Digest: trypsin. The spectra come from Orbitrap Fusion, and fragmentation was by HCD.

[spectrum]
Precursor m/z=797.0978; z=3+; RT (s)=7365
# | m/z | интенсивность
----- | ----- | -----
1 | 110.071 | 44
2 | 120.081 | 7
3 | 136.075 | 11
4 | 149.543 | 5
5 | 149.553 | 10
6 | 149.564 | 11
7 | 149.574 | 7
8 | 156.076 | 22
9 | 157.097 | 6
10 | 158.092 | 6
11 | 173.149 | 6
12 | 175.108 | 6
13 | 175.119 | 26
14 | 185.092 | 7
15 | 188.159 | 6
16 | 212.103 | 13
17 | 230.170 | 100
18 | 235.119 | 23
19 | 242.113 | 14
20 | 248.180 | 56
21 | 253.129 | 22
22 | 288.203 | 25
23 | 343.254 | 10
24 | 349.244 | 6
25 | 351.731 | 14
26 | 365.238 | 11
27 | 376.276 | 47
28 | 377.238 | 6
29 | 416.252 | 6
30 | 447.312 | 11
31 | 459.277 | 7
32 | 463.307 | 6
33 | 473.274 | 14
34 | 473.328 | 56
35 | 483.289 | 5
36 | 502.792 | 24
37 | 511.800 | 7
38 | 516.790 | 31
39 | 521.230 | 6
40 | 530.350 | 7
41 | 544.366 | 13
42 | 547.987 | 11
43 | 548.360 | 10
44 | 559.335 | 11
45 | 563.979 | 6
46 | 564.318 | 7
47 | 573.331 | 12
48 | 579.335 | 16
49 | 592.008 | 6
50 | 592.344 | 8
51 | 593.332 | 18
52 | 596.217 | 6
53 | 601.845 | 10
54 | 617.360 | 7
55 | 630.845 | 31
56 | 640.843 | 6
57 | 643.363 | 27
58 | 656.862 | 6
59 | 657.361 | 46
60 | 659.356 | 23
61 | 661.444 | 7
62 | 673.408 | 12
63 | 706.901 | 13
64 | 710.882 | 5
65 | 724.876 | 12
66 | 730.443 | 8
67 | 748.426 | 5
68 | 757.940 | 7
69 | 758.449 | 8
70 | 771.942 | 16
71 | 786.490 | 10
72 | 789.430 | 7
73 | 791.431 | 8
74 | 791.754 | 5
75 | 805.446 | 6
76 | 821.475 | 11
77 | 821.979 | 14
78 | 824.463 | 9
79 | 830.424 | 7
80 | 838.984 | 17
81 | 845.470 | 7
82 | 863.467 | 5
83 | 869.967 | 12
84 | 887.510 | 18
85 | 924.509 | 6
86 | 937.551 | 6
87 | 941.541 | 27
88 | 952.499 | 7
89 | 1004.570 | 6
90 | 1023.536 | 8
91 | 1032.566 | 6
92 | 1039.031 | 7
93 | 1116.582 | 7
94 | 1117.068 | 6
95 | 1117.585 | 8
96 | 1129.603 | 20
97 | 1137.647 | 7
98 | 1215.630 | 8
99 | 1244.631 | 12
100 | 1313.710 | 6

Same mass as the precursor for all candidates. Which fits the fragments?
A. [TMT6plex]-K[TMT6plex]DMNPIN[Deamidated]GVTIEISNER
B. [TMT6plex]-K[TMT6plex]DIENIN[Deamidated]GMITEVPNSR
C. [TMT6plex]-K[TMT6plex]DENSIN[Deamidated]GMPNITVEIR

C, that is, [TMT6plex]-K[TMT6plex]DENSIN[Deamidated]GMPNITVEIR.

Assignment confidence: 99%
Fragment assignments: 158.09: y1-NH3+ | 175.12: y1+ | 230.17: intact tag | 288.20: y2+ | 351.73: b2++ | 416.25: b3++ | 473.27: b4++ | 516.79: b5++ | 573.33: b6++ | 617.36: y5+ | 630.85: b7++ | 659.36: b8++ | 724.88: b9++ | 730.44: y6+ | 830.42: b11++ | 924.51: y8-NH3+ | 941.54: y8+ | 1032.57: b5+ | 1129.60: y10+ | 1244.63: y11+